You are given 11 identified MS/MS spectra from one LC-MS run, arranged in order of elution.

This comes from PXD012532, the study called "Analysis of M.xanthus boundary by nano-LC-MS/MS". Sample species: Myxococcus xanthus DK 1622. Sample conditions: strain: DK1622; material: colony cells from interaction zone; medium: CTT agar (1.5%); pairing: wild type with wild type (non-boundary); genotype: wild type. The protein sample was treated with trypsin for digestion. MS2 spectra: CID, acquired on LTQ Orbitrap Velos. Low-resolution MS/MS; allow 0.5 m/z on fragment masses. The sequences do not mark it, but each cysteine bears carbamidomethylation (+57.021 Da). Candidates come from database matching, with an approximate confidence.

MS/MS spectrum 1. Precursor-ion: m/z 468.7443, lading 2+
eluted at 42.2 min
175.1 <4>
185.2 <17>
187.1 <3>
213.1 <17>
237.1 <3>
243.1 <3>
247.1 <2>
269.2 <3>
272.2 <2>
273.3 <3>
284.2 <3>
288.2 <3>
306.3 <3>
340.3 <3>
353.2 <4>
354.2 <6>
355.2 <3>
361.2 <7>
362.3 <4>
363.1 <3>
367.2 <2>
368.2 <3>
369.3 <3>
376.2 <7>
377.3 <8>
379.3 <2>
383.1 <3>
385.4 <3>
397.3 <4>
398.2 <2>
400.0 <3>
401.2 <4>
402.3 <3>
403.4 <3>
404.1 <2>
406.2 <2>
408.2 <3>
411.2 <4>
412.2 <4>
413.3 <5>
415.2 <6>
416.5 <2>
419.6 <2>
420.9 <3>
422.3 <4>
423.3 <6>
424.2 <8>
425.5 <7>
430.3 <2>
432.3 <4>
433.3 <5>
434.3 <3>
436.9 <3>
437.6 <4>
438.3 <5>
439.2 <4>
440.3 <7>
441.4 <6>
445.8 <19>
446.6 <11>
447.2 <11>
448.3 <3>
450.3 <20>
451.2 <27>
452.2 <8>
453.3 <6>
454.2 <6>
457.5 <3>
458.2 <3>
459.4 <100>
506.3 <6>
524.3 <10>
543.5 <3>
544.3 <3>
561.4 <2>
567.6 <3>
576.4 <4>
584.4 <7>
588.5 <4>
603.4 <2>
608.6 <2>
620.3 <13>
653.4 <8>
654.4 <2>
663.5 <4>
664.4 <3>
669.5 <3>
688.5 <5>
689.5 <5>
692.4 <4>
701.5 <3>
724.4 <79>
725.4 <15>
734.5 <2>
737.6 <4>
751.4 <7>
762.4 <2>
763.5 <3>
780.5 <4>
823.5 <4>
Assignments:
* 175.1 = y1
* 361.2 = y3
* 524.3 = y4
* 653.4 = y5
* 724.4 = y6
* 823.5 = y7
* 213.1 = b2
* 284.2 = b3
* 413.3 = b4
* 576.4 = b5
* 762.4 = b7
* 506.3 = y4-H2O
* 185.2 = a2
* 459.4 = prec-H2O++
* 654.4 = y5 isotope
* 725.4 = y6 isotope
Peptide call: LVAEYGER
Confidence in the match: secure, 98%
Modifications: none; Precursor error: +3.0 ppm; Species: Myxococcus xanthus

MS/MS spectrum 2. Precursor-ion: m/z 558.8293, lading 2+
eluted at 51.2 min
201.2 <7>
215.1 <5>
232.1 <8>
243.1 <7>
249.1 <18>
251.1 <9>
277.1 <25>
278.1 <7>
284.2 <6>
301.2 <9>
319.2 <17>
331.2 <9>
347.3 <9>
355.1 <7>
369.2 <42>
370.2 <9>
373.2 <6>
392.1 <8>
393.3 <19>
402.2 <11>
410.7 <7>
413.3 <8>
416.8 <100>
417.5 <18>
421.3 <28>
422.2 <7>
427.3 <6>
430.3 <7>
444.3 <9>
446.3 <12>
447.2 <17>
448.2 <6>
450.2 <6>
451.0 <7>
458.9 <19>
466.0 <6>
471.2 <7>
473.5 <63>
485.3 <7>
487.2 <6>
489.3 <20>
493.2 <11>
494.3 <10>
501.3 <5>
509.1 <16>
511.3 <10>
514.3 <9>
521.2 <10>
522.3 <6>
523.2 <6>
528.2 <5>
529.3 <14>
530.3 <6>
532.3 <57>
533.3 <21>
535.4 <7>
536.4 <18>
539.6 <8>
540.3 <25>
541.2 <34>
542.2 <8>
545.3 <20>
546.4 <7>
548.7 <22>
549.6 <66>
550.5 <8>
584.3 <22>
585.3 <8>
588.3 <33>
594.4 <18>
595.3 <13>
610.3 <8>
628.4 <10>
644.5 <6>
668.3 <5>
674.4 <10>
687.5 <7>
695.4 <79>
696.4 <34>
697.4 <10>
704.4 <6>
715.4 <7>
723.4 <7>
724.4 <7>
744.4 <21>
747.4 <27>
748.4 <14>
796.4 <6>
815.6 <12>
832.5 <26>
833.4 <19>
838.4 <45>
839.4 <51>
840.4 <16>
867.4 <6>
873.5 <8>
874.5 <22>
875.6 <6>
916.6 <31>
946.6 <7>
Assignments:
* 232.1 = y2
* 331.2 = y3
* 402.2 = y4
* 489.3 = y5
* 588.3 = y6
* 744.4 = y8
* 815.6 = y9
* 916.6 = y10
* 458.9 = y10++
* 201.2 = b2
* 373.2 = b4
* 430.3 = b5
* 529.3 = b6
* 628.4 = b7
* 715.4 = b8
* 215.1 = y2-NH3
* 471.2 = y5-H2O
* 284.2 = b3-H2O
* 355.1 = b4-H2O
* 511.3 = b6-H2O
* 610.3 = b7-H2O
* 867.4 = b10-H2O
* 549.6 = prec-H2O++
* 530.3 = b6 isotope
Peptide call: TVTAGVVSAVGR
Confidence in the match: probable, 90%
Modifications: none; Precursor error: +12.7 ppm; Species: Myxococcus xanthus

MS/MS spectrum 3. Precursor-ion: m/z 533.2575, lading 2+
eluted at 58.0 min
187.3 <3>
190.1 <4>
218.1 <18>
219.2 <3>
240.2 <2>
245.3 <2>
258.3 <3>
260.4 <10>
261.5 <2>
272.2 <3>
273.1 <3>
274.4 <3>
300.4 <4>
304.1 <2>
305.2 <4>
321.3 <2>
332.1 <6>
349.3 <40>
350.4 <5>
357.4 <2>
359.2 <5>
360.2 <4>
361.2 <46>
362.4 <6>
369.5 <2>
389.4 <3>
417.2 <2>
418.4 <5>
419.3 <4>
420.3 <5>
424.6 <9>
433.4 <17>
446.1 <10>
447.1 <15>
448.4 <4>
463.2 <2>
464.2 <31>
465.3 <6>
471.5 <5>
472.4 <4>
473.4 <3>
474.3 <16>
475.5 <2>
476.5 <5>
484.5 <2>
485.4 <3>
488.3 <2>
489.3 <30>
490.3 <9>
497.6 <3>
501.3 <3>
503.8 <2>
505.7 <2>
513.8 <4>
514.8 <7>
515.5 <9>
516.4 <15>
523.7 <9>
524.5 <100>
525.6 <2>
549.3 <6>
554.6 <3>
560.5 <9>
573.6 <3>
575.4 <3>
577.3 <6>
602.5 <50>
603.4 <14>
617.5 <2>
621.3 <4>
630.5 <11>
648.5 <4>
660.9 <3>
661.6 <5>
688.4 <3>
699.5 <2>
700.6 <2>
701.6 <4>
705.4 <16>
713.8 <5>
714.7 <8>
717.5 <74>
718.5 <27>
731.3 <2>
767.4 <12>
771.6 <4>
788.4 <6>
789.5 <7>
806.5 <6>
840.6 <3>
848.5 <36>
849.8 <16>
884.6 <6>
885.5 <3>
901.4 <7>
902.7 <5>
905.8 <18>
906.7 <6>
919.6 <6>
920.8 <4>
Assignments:
* 260.4 = y2
* 361.2 = y3
* 489.3 = y4
* 602.5 = y5
* 717.5 = y6
* 848.5 = y7
* 424.6 = y7++
* 905.8 = y8
* 218.1 = b2
* 349.3 = b3
* 464.2 = b4
* 577.3 = b5
* 705.4 = b6
* 806.5 = b7
* 919.6 = b8
* 699.5 = y6-H2O
* 446.1 = b4-H2O
* 688.4 = b6-NH3
* 788.4 = b7-H2O
* 901.4 = b8-H2O
* 190.1 = a2
* 524.5 = prec-H2O++
* 350.4 = b3 isotope
* 362.4 = y3 isotope
* 465.3 = b4 isotope
* 490.3 = y4 isotope
* 603.4 = y5 isotope
* 718.5 = y6 isotope
* 906.7 = y8 isotope
* 920.8 = b8 isotope
Peptide call: CGMDLQTLK
Confidence in the match: secure, 99%
Modifications: only the fixed ones; Precursor error: +0.9 ppm; Species: Myxococcus xanthus

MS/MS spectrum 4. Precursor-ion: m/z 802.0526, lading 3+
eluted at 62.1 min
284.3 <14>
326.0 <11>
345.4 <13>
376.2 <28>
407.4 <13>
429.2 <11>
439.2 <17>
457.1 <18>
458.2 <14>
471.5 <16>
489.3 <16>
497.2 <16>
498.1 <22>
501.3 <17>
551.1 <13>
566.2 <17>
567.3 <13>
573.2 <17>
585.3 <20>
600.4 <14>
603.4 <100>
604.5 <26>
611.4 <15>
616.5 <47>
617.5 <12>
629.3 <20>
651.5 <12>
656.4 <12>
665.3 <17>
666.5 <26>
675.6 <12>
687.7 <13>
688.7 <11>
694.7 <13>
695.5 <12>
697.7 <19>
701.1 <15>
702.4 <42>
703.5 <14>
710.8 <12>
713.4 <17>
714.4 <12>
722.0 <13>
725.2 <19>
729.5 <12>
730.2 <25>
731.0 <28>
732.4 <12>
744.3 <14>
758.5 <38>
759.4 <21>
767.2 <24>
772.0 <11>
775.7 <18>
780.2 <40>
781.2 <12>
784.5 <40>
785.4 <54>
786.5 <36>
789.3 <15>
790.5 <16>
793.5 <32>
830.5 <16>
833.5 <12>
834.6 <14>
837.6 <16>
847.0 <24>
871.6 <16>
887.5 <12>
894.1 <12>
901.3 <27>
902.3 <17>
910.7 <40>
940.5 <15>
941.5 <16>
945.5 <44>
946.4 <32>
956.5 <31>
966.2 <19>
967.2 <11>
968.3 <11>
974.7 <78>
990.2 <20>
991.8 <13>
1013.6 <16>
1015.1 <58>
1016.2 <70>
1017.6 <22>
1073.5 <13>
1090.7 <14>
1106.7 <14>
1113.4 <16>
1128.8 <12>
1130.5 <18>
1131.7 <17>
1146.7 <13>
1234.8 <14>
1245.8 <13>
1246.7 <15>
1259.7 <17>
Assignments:
* 376.2 = y3
* 489.3 = y4
* 603.4 = y5
* 702.4 = y6
* 830.5 = y7
* 945.5 = y8
* 1130.5 = y10
* 789.3 = y15++
* 910.7 = y17++
* 974.7 = y18++
* 457.1 = b5
* 585.3 = b6
* 713.4 = b7
* 956.5 = b9
* 1015.1 = b20++
* 439.2 = b5-H2O
* 604.5 = y5 isotope
* 703.5 = y6 isotope
* 946.4 = y8 isotope
Peptide call: SANALQQNEGGGFNADQVNIQTK
Confidence in the match: secure, 99%
Modifications: none; Precursor error: -2.3 ppm; Species: Myxococcus xanthus

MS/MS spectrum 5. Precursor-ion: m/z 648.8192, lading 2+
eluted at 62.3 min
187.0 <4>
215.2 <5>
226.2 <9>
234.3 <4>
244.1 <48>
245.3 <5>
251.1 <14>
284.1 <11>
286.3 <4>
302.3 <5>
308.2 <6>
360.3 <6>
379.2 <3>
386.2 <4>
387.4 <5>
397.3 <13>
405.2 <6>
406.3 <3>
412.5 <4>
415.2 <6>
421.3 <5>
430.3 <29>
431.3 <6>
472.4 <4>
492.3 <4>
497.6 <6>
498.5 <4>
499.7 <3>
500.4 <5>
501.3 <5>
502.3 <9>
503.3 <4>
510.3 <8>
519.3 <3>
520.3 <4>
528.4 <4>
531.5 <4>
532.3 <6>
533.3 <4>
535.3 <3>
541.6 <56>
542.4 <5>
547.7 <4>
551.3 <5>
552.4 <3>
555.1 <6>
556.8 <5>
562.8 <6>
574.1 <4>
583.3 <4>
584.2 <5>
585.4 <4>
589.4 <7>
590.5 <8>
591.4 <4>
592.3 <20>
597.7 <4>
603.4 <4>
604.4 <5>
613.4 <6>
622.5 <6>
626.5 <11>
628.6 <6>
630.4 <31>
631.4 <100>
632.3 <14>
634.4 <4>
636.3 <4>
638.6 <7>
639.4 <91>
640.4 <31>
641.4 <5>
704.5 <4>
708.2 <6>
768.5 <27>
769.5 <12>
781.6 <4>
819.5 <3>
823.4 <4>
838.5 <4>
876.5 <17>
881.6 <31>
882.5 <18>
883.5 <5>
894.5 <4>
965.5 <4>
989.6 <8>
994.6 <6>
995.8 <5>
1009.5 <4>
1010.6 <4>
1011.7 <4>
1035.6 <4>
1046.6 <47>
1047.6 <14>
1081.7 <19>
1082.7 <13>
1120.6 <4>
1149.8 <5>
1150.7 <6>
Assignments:
* 589.4 = y4
* 704.5 = y5
* 819.5 = y6
* 876.5 = y7
* 989.6 = y8
* 1046.6 = y9
* 592.3 = y10++
* 251.1 = b2
* 308.2 = b3
* 421.3 = b4
* 894.5 = b8
* 286.3 = y2-H2O
* 386.2 = y3-NH3
* 639.4 = prec-H2O++
* 1047.6 = y9 isotope
Peptide call: LHGLGDDWVER
Confidence in the match: secure, 99%
Modifications: none; Precursor error: -1.5 ppm; Species: Myxococcus xanthus

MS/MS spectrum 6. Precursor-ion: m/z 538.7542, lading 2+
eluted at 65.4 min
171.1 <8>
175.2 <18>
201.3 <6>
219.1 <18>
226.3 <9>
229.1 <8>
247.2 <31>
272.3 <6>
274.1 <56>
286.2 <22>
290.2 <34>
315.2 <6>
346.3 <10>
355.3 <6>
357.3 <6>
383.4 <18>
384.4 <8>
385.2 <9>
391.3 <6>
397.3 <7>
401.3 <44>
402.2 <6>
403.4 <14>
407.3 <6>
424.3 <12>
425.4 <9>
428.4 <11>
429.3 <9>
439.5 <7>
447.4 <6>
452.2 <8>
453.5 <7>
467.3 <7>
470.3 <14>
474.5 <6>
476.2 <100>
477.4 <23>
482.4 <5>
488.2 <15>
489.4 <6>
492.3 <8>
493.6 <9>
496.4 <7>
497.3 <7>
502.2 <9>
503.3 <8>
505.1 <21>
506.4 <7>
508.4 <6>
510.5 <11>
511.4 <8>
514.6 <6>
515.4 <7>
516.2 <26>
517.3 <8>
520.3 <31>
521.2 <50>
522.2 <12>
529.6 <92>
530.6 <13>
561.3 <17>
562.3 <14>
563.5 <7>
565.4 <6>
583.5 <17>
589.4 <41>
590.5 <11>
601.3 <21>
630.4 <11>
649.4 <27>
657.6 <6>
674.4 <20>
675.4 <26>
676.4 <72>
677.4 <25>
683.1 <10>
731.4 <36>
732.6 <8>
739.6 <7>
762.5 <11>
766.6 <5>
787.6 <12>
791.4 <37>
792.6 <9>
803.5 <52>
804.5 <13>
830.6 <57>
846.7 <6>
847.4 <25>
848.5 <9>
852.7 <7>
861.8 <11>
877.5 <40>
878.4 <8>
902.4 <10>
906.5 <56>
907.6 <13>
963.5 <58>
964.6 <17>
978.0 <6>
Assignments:
* 175.2 = y1
* 290.2 = y2
* 476.2 = y3
* 589.4 = y4
* 676.4 = y5
* 791.4 = y6
* 906.5 = y7
* 963.5 = y8
* 482.4 = y8++
* 171.1 = b2
* 286.2 = b3
* 401.3 = b4
* 488.2 = b5
* 601.3 = b6
* 787.6 = b7
* 902.4 = b8
* 470.3 = b5-H2O
* 529.6 = prec-H2O++
* 402.2 = b4 isotope
* 477.4 = y3 isotope
* 590.5 = y4 isotope
* 677.4 = y5 isotope
* 907.6 = y7 isotope
* 964.6 = y8 isotope
Peptide call: LGDDSLWDR
Confidence in the match: secure, 99%
Modifications: none; Precursor error: +0.4 ppm; Species: Myxococcus xanthus

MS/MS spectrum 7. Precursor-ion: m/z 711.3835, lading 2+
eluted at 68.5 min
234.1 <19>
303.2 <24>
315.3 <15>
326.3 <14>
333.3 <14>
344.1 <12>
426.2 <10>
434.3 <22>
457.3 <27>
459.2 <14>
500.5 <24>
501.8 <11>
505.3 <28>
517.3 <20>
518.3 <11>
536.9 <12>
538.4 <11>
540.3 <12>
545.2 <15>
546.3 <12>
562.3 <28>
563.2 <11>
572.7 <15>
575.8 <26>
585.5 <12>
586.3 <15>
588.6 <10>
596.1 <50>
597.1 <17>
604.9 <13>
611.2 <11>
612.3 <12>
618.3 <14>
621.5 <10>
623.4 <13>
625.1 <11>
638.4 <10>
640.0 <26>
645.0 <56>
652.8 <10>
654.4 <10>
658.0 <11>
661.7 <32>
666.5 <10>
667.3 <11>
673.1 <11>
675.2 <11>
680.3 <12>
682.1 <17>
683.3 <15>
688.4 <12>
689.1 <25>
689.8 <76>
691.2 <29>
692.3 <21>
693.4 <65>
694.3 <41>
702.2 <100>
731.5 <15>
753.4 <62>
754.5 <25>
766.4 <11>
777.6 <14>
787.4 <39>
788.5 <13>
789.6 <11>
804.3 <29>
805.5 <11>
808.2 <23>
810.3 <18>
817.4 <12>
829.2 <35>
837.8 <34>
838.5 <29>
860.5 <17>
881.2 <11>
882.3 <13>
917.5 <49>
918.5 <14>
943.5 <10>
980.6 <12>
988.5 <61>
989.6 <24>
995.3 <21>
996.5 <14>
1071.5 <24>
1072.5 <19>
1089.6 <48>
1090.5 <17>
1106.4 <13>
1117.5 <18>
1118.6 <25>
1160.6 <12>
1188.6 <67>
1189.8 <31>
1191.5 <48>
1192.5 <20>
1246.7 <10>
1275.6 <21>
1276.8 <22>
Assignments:
* 234.1 = y2
* 333.3 = y3
* 434.3 = y4
* 505.3 = y5
* 618.3 = y6
* 731.5 = y7
* 860.5 = y8
* 1118.6 = y10
* 562.3 = b4
* 691.2 = b5
* 804.3 = b6
* 917.5 = b7
* 988.5 = b8
* 1089.6 = b9
* 1188.6 = b10
* 1275.6 = b11
* 545.2 = b4-NH3
* 1071.5 = b9-H2O
* 702.2 = prec-H2O++
* 563.2 = b4 isotope
* 918.5 = b7 isotope
* 1072.5 = b9-H2O isotope
* 1090.5 = b9 isotope
* 1189.8 = b10 isotope
Peptide call: FREEELLATVSK
Confidence in the match: secure, 99%
Modifications: none; Precursor error: -2.6 ppm; Species: Myxococcus xanthus

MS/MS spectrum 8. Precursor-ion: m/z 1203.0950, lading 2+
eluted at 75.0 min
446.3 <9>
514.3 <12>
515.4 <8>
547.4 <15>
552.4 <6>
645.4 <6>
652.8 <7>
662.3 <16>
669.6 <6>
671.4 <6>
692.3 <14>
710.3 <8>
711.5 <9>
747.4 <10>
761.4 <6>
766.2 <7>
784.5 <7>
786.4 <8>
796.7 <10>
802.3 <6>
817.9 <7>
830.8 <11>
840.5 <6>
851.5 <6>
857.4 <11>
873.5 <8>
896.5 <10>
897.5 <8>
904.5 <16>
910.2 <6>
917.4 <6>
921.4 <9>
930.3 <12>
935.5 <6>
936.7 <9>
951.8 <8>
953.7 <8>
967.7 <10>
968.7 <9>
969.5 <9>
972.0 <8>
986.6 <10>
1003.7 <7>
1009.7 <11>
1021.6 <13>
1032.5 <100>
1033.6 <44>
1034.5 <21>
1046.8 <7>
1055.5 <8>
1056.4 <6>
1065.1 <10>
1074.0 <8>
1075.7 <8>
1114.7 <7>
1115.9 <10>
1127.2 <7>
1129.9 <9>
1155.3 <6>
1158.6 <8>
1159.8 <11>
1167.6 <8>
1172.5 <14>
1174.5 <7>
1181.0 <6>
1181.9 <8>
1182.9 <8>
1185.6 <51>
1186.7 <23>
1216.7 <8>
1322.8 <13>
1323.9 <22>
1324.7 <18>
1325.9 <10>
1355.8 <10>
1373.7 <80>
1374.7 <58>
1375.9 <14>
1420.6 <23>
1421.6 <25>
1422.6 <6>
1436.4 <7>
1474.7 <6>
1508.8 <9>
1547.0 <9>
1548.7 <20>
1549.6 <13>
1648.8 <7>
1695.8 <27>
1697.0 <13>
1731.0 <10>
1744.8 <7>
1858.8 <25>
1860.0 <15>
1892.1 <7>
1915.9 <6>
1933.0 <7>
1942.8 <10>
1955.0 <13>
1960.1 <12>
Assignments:
* 446.3 = y4
* 547.4 = y5
* 710.3 = y6
* 857.4 = y7
* 1114.7 = y9
* 1373.7 = y12
* 1955.0 = y18
* 662.3 = b5
* 917.4 = b8
* 1032.5 = b9
* 1420.6 = b13
* 1548.7 = b14
* 1695.8 = b15
* 1858.8 = b16
* 840.5 = y7-NH3
* 645.4 = b5-NH3
* 1172.5 = b11-H2O
* 1942.8 = b17-NH3
* 1033.6 = b9 isotope
* 1374.7 = y12 isotope
* 1421.6 = b13 isotope
* 1549.6 = b14 isotope
* 1860.0 = b16 isotope
Peptide call: FFRPNPTGDGTTEQFYTVSIK
Confidence in the match: secure, 99%
Modifications: none; Precursor error: +2.3 ppm; Species: Myxococcus xanthus

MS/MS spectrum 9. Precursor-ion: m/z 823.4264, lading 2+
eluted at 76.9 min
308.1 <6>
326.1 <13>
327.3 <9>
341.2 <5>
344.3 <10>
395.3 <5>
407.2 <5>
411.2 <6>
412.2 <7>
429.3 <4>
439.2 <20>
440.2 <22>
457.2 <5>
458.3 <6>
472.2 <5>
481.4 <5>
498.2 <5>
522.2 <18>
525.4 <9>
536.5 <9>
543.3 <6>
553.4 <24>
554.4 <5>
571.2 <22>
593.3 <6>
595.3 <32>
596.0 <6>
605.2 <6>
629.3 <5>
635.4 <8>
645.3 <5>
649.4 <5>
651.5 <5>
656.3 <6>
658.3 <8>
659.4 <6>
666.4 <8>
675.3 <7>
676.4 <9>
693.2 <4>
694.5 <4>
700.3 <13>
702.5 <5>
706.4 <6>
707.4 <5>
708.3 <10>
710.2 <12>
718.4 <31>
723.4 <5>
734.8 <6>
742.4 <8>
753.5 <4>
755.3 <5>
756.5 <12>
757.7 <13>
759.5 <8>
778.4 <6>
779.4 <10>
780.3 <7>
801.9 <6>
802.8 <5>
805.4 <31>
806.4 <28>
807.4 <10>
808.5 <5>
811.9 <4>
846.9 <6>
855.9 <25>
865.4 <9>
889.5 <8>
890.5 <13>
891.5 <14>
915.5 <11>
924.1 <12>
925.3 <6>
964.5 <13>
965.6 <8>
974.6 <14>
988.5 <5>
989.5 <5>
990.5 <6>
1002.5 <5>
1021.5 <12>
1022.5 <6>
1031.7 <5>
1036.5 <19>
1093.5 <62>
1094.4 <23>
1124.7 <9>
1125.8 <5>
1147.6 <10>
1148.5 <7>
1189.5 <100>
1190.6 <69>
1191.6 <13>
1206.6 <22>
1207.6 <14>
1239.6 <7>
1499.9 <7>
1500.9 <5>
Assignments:
* 407.2 = y3
* 753.5 = y6
* 1021.5 = y10
* 1189.5 = y12
* 595.3 = y12++
* 344.3 = b3
* 457.2 = b4
* 779.4 = b8
* 1239.6 = b13
* 326.1 = b3-H2O
* 439.2 = b4-H2O
* 536.5 = b5-H2O
* 1093.5 = b12-H2O
* 429.3 = a4
* 865.4 = a10
* 964.5 = y9 or b11
* 780.3 = b8 isotope
* 1022.5 = y10 isotope
* 1094.4 = b12-H2O isotope
* 1190.6 = y12 isotope
Peptide call: ELTIPAGPGGAFQMEK
Confidence in the match: probable, 90%
Modifications: none; Precursor error: +12.2 ppm; Species: Myxococcus xanthus

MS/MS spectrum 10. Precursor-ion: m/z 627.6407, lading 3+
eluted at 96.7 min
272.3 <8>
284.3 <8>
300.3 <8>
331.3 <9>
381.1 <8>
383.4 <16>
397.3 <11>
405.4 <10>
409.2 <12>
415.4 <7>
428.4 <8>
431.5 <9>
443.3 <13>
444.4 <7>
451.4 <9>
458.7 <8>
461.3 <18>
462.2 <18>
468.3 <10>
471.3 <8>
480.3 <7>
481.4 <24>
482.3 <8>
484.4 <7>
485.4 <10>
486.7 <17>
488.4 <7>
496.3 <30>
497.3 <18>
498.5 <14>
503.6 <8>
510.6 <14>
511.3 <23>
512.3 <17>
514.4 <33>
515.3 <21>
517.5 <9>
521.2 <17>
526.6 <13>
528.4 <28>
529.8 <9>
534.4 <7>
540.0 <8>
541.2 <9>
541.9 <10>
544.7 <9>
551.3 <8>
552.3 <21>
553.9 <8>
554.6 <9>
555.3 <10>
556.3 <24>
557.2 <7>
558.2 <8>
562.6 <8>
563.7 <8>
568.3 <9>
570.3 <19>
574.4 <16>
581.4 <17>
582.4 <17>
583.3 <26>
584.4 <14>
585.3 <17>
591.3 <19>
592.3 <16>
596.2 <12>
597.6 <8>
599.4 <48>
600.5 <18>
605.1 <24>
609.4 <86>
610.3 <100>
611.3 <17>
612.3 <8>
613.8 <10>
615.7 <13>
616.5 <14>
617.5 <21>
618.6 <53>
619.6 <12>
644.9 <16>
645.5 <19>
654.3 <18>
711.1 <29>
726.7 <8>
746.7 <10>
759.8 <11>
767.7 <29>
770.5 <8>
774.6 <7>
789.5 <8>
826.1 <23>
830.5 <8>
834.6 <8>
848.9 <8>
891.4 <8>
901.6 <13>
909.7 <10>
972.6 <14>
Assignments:
* 461.3 = y4
* 574.4 = y5
* 830.5 = b8
* 451.4 = b9++
* 486.7 = b10++
* 568.3 = b11++
* 618.6 = b12++
* 654.3 = b13++
* 711.1 = b14++
* 891.4 = y8-H2O
* 496.3 = b5-NH3
* 645.5 = y6 or b13-H2O++
Peptide call: QVDGLMDAAAYTALLQNS
Confidence in the match: probable, 90%
Modifications: none; Precursor error: +0.9 ppm; Species: Myxococcus xanthus

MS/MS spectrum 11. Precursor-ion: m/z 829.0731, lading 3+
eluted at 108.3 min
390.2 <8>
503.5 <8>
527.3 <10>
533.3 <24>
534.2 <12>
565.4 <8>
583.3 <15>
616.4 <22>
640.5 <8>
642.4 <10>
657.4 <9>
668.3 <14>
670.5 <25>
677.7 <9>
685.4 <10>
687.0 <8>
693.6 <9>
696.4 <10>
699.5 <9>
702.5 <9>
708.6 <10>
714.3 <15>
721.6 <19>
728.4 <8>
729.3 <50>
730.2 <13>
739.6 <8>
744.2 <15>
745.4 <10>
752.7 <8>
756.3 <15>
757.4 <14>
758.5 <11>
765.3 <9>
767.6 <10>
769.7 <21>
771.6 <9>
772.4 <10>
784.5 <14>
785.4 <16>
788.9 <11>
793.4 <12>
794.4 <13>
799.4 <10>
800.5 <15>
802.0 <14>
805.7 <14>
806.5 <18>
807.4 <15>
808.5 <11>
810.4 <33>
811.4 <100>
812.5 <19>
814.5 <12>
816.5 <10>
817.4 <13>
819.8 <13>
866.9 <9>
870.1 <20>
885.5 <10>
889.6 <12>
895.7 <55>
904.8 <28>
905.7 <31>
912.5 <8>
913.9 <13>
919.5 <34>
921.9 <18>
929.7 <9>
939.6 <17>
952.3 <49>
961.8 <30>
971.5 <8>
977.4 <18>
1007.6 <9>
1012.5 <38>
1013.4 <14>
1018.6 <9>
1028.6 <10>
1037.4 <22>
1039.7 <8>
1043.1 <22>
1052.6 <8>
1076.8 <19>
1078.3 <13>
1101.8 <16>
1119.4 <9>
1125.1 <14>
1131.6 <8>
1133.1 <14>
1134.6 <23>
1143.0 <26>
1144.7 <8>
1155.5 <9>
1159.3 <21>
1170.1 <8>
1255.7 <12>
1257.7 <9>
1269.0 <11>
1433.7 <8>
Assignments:
* 533.3 = y5
* 670.5 = y6
* 939.6 = y9
* 1052.6 = y10
* 693.6 = y13++
* 895.7 = y17++
* 952.3 = y18++
* 1037.4 = y20++
* 1101.8 = y21++
* 1159.3 = y22++
* 583.3 = b6
* 696.4 = b7
* 971.5 = b10
* 616.4 = b12++
* 1433.7 = b14
* 977.4 = b19++
* 565.4 = b6-H2O
* 806.5 = b9-H2O
Peptide call: APDEGLLGAFEMSDIGLVHPGFGR
Confidence in the match: secure, 99%
Modifications: none; Precursor error: -5.3 ppm; Species: Myxococcus xanthus